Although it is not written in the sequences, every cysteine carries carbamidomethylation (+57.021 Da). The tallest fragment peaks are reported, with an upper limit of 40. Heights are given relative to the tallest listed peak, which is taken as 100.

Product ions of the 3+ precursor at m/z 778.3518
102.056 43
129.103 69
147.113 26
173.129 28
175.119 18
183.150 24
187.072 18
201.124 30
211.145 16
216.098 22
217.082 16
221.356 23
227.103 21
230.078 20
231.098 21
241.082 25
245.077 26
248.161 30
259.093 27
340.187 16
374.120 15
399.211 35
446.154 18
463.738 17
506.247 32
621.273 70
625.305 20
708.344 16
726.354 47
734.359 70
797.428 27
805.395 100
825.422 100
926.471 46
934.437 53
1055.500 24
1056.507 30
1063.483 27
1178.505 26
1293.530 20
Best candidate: GNARPETVTNDDEEALDEETK (almost certain)
Modifications: none | Chemical formula: C93H149N27O43 | Error: +1.4 ppm | From protein: RNA-binding protein 25 (RBM25, P49756) | Location: 181-201 | Species: Homo sapiens | Precursor neutral mass: 2332.034 Da | Order taken from the database: G1-R4, P5-E6
Assignments: 102.056 = imm E | 129.103 = y1-H2O | 147.113 = y1 | 173.129 = internal TV-CO | 201.124 = internal TV | 216.098 = internal TN | 217.082 = internal DE-CO | 227.103 = internal PE | 230.078 = internal ND | 231.098 = internal ET | 241.082 = internal EE-H2O | 245.077 = internal DE | 248.161 = y2 | 259.093 = internal EE | 374.120 = internal DEE | 399.211 = b4 | 446.154 = internal TNDD | 463.738 = b9++ | 506.247 = y4 | 621.273 = y5 | 625.305 = b6 | 708.344 = b7-H2O | 726.354 = b7 | 734.359 = y6 | 797.428 = a8 | 805.395 = y7 | 825.422 = b8 | 926.471 = b9 | 934.437 = y8 | 1063.483 = y9 | 1178.505 = y10 | 1293.530 = y11

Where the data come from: The sample comes from Homo sapiens. Recorded for this sample: material: bladder tissue; method: LC-MS/MS, Q Exactive HF. Fragmentation was carried out by HCD.